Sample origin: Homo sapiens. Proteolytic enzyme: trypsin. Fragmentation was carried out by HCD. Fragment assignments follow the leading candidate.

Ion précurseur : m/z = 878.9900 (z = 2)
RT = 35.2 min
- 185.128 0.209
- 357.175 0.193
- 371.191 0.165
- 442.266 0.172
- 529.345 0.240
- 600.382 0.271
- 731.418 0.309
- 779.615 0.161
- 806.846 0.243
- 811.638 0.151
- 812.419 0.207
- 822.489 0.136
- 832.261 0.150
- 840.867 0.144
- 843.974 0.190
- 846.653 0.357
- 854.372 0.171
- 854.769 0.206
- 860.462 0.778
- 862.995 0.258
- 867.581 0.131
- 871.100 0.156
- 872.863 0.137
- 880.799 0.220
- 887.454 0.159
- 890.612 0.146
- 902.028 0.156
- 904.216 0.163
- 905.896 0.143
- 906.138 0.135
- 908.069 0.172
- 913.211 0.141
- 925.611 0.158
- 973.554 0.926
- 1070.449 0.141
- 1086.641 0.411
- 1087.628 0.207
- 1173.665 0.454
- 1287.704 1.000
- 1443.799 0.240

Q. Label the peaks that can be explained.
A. 529.345 -> y5, 600.382 -> y6 +A, 731.418 -> y7 +M, 860.462 -> y8 +Q[Deamidated], 973.554 -> y9 +L, 1086.641 -> y10 +L, 1173.665 -> y11 +S, 1287.704 -> y12 +N, 1443.799 -> y14 +GV, 185.128 -> b2 +IA, 371.191 -> b4 +EG, 357.175 -> AEGV internal

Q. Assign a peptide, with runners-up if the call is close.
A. IAEGVNSLLQ[Deamidated]MAGLLAR
Conf.: very strong, 99%

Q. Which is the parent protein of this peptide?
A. Replication factor C subunit 2 (RFC2, P35250), residues 327 to 343.

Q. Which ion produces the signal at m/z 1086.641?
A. That peak, m/z 1086.641, is y10: the last 10 residues (LLQMAGLLAR), charge 1+.

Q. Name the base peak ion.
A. At m/z 1287.704: y12, corresponding to the last 12 residues (NSLLQMAGLLAR), charge 1+.